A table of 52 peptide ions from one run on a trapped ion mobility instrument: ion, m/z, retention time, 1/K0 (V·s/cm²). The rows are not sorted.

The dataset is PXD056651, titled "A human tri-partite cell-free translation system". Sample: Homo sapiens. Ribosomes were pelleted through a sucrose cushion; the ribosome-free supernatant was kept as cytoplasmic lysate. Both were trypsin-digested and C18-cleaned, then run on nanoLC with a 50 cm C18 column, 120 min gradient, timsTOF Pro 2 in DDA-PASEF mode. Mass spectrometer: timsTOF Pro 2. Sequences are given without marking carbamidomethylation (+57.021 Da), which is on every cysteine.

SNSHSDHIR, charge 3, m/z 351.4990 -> 1/K0 0.670, RT 2.9 min
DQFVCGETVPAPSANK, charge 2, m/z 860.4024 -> 1/K0 1.064, RT 51.7 min
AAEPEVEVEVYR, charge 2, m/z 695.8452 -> 1/K0 0.991, RT 55.6 min
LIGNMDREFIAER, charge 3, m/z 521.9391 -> 1/K0 0.810, RT 48.4 min
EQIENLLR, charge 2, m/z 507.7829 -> 1/K0 0.854, RT 56.7 min
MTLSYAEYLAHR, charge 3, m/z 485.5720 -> 1/K0 0.784, RT 65.8 min
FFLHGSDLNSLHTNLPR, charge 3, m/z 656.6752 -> 1/K0 0.966, RT 68.3 min
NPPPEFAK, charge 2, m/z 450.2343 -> 1/K0 0.809, RT 24.7 min
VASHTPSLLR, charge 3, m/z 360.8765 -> 1/K0 0.719, RT 28.9 min
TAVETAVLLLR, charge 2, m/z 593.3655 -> 1/K0 0.947, RT 83.3 min
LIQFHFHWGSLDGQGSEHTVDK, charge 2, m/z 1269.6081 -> 1/K0 1.322, RT 71.5 min
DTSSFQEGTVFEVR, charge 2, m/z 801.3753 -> 1/K0 1.017, RT 71.0 min
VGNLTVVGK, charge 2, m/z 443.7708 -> 1/K0 0.788, RT 35.3 min
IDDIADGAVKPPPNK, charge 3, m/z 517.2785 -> 1/K0 0.888, RT 39.1 min
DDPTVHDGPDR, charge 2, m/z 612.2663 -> 1/K0 0.883, RT 12.8 min
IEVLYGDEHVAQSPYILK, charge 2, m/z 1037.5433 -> 1/K0 1.243, RT 74.3 min
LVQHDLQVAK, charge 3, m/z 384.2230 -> 1/K0 0.705, RT 24.8 min
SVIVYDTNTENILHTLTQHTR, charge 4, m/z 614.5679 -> 1/K0 0.855, RT 82.2 min
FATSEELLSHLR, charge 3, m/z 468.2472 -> 1/K0 0.783, RT 66.8 min
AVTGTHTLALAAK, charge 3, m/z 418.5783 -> 1/K0 0.723, RT 33.6 min
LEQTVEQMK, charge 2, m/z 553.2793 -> 1/K0 0.869, RT 25.4 min
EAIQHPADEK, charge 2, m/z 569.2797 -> 1/K0 0.854, RT 9.7 min
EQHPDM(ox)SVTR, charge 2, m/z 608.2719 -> 1/K0 0.884, RT 9.3 min
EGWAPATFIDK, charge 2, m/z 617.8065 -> 1/K0 0.907, RT 73.9 min
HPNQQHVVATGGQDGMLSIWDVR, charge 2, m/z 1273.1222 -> 1/K0 1.295, RT 70.7 min
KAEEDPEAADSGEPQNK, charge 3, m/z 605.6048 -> 1/K0 0.860, RT 12.1 min
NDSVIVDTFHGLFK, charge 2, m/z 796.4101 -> 1/K0 1.088, RT 90.3 min
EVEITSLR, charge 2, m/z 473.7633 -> 1/K0 0.805, RT 46.1 min
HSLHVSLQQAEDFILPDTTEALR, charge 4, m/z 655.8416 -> 1/K0 0.933, RT 89.9 min
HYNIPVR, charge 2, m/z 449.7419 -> 1/K0 0.790, RT 26.7 min
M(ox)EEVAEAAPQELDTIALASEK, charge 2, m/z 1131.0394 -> 1/K0 1.224, RT 81.6 min
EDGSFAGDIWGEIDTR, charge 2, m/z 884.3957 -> 1/K0 1.083, RT 89.8 min
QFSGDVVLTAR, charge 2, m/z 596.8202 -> 1/K0 0.912, RT 55.3 min
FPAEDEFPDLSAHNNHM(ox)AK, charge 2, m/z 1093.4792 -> 1/K0 1.150, RT 54.0 min
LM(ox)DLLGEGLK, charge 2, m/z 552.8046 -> 1/K0 0.880, RT 66.6 min
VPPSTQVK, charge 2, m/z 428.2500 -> 1/K0 0.765, RT 13.7 min
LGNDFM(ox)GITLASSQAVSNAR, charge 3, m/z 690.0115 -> 1/K0 0.976, RT 74.6 min
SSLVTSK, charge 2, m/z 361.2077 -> 1/K0 0.702, RT 12.8 min
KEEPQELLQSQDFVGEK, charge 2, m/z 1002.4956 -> 1/K0 1.151, RT 60.8 min
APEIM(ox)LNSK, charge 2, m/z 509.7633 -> 1/K0 0.832, RT 35.2 min
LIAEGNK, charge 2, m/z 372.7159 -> 1/K0 0.714, RT 12.8 min
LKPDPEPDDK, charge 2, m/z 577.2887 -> 1/K0 0.842, RT 14.8 min
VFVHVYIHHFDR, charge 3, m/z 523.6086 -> 1/K0 0.814, RT 44.8 min
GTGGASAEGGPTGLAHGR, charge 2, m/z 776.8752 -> 1/K0 1.033, RT 19.1 min
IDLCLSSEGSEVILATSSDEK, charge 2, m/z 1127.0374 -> 1/K0 1.228, RT 87.7 min
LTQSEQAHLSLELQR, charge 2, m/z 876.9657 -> 1/K0 1.132, RT 51.8 min
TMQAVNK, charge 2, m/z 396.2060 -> 1/K0 0.723, RT 9.9 min
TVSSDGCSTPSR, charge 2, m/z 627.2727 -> 1/K0 0.885, RT 10.6 min
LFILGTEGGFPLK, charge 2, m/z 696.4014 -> 1/K0 0.961, RT 101.2 min
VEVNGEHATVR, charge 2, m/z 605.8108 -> 1/K0 0.899, RT 16.4 min
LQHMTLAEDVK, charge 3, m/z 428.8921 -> 1/K0 0.769, RT 37.1 min
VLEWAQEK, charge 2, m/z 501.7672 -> 1/K0 0.802, RT 42.7 min